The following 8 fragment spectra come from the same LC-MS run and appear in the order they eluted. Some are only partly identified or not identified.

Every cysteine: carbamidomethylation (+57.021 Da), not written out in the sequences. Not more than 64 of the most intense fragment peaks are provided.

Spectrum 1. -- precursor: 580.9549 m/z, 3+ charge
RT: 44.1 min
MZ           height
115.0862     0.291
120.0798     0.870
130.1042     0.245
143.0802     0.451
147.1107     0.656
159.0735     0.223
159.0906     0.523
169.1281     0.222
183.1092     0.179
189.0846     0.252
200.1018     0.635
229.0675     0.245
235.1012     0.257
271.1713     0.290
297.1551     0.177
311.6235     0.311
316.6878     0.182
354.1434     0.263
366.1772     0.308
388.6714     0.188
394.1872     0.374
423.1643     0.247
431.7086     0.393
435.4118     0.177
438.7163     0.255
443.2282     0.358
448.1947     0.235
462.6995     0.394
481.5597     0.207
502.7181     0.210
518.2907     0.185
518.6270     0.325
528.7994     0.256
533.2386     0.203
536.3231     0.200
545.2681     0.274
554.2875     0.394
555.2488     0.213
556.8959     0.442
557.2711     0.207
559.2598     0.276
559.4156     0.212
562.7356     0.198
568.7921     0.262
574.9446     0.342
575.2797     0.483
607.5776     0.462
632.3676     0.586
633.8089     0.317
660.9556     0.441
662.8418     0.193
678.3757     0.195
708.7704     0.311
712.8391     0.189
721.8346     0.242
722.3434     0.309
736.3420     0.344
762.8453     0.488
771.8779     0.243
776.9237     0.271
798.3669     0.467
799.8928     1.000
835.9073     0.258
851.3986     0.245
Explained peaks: -
Best candidate: no reliable match

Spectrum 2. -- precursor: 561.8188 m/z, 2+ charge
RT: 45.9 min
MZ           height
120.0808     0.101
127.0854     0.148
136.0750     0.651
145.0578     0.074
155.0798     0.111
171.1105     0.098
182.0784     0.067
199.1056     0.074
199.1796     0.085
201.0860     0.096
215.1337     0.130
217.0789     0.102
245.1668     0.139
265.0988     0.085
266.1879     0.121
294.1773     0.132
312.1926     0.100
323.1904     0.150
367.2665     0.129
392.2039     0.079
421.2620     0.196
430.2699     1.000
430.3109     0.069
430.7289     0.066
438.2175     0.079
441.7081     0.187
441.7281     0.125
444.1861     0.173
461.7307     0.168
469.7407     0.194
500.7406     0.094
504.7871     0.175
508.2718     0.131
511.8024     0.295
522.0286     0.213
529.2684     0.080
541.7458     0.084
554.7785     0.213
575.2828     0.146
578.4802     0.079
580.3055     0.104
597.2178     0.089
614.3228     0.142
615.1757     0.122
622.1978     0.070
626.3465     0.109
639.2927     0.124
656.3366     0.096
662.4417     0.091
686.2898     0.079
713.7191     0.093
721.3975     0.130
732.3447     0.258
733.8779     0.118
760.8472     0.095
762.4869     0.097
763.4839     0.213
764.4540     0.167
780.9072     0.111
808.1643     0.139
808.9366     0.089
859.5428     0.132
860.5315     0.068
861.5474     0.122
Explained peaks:
y6 762.4869
y7 859.5428
y7^2 430.2699
y8^2 511.8024
b5 575.2828
y7-H2O^2 421.2620
b4-H2O 444.1861
int PTL 312.1926
F immonium 120.0808
Y immonium 136.0750
Best candidate: [Carbamyl]-GYPTLLLFR
How sure: fairly confident
Mods: carbamylation on the N-terminus
Mass error: -0.3 ppm

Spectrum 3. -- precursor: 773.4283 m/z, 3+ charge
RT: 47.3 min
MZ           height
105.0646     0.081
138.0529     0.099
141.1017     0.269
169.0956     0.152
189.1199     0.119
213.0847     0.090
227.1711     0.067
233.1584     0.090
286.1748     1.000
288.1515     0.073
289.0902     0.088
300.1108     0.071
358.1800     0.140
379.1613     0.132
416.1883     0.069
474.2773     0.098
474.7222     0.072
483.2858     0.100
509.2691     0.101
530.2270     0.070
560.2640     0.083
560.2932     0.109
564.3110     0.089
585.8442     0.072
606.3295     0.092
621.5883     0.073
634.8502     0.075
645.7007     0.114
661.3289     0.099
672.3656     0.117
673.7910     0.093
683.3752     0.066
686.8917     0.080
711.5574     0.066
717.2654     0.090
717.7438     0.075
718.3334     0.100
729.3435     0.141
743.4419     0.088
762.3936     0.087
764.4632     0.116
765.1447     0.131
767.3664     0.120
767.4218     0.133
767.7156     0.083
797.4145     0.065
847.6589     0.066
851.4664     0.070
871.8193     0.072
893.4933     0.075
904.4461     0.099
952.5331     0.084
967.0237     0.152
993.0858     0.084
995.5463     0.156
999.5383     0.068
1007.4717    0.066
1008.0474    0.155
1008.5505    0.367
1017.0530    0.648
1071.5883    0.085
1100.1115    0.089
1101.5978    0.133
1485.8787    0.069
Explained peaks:
y2 189.1199
y3 286.1748
b2 227.1711
b7 764.4632
b13^2 686.8917
b14 1485.8787
b14^2 743.4419
b19^2 1017.0530
y7-H2O 718.3334
b19-H2O^2 1008.0474
precursor-H2O^3 767.4218
b19-H2O^2 M+1 1008.5505
Best candidate: LLSHSLLVTLASHLPSDFTPAV
How sure: leaning

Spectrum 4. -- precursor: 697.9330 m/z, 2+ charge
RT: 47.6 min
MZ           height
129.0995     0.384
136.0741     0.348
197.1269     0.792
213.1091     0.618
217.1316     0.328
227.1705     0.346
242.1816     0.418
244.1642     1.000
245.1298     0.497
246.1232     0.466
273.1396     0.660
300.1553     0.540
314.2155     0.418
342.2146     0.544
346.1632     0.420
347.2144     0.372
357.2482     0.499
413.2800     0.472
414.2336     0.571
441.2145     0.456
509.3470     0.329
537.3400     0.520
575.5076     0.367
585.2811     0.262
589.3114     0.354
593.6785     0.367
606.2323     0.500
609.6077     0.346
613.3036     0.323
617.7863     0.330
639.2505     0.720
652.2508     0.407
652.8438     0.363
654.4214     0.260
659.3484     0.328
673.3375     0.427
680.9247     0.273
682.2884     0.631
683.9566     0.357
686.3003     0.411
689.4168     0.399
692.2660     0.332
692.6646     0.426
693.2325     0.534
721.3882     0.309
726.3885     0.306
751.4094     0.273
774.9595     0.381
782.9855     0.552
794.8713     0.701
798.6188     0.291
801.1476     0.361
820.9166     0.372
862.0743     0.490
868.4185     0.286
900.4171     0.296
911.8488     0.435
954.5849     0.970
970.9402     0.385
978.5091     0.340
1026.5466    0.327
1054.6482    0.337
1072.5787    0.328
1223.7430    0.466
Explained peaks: -
Best candidate: no reliable match

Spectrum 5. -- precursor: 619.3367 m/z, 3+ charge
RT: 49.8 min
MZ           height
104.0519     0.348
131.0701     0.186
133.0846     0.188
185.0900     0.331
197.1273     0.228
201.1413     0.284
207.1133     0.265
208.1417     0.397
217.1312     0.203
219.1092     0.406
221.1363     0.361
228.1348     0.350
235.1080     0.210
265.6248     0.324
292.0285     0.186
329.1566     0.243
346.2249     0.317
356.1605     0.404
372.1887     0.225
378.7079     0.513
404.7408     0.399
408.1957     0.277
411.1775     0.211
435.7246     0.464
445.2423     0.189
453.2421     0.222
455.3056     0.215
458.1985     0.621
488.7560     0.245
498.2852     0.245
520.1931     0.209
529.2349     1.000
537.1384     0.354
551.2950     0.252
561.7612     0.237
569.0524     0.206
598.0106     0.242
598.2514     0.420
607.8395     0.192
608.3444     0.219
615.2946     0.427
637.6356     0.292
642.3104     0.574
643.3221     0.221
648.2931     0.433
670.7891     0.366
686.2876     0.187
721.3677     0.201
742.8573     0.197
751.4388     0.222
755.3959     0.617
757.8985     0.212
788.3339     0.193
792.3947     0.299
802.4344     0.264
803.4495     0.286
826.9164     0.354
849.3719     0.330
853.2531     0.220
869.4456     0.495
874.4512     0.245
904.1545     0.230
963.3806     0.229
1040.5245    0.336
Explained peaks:
y3 329.1566
y4 458.1985
y5 529.2349
y6 642.3104
y7 755.3959
y8 869.4456
b2 235.1080
b4 445.2423
b8 874.4512
y15-H2O^2 802.4344
a2 207.1133
Best candidate: FSPLTTNLINLLAEN[Ammonia-loss]GR
How sure: leaning

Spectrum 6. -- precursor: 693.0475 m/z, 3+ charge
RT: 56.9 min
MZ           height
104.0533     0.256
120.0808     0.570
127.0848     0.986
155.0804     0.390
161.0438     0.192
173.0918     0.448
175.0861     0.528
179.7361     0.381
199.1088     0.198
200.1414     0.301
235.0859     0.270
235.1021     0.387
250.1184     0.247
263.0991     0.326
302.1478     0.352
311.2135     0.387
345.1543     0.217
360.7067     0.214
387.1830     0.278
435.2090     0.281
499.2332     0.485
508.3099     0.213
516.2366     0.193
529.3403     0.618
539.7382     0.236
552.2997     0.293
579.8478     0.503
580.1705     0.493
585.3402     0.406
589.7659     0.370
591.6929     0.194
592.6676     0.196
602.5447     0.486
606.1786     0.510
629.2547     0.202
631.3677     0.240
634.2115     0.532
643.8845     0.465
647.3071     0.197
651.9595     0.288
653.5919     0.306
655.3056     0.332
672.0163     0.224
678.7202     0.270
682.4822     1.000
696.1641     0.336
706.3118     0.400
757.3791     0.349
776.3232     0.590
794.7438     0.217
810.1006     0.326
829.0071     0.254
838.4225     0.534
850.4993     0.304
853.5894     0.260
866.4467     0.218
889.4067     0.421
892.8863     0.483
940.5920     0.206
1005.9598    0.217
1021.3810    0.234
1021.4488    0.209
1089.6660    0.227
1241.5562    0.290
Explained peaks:
y7 853.5894
y9^2 529.3403
y15^2 850.4993
b2 263.0991
b7 776.3232
b8 889.4067
y1-NH3 173.0918
M immonium 104.0533
F immonium 120.0808
Best candidate: FDDPGLMLMGFKPLVLLK[Carbamyl]
How sure: doubtful

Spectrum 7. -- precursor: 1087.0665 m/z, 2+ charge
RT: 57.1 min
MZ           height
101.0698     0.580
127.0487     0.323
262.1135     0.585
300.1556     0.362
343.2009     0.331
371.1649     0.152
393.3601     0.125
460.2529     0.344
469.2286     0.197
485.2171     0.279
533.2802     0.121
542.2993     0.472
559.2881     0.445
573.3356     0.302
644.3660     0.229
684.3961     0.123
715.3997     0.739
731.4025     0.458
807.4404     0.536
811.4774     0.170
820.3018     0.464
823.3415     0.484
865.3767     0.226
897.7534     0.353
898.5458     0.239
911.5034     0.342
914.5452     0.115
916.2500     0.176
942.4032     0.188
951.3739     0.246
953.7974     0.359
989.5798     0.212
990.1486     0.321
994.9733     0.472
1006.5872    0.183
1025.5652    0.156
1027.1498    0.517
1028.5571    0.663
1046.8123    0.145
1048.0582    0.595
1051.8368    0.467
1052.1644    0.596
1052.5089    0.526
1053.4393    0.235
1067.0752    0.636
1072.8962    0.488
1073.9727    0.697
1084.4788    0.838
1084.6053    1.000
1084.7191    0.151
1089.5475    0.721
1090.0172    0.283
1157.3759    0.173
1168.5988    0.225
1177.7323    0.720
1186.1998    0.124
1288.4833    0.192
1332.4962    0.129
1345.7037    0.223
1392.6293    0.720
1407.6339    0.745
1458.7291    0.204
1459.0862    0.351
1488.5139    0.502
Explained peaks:
y6 715.3997
b2 262.1135
b4 460.2529
b5 573.3356
b6 644.3660
b7 731.4025
b13 1458.7291
Q immonium 101.0698
Best candidate: [Carbamyl]-AFVVLASQFLSHDPEQLTK
How sure: doubtful

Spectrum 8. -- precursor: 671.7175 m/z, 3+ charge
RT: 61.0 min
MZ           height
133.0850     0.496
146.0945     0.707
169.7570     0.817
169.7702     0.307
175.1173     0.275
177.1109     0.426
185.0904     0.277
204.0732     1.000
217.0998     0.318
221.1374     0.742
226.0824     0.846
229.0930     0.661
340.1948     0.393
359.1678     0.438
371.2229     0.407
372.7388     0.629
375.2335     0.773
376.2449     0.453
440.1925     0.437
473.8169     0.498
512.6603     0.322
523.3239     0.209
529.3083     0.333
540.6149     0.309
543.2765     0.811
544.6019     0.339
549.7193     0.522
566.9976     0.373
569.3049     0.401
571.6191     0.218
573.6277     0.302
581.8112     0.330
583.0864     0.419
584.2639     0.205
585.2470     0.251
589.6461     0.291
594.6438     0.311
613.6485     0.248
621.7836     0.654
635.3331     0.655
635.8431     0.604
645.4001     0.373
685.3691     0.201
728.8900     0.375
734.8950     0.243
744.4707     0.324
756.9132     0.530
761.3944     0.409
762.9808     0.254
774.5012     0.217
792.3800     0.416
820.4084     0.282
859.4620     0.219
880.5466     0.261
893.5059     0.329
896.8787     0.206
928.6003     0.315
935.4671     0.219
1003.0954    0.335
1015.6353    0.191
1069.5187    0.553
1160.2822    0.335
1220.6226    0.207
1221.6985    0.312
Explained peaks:
y1 175.1173
y3 375.2335
y5 645.4001
y6 744.4707
y6^2 372.7388
y8 928.6003
y13^2 762.9808
y4-NH3 529.3083
b6-H2O 584.2639
b6-NH3 585.2470
Best candidate: ETSGNLEQLLLAVVK[Carbamyl]SIR
How sure: tentative

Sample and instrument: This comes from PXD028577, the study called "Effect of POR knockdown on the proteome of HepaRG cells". Taxon: Homo sapiens. Proteomic effects of CRISPR/Cas9-mediated POR knockdown in the human hepatic cell line HepaRG were studied. Two independent POR knockdown lines were compared with a vector control line using label-free LC-MS/MS, with three biological replicates each. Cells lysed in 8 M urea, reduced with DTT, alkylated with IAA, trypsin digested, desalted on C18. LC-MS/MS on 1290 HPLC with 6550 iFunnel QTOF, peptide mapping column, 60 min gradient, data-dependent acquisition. Experimental condition: strain: HepaRG; material: differentiated HepaRG cells. The protease used was trypsin. What were the spectra measured on? 6550 iFunnel Q-TOF LC/MS.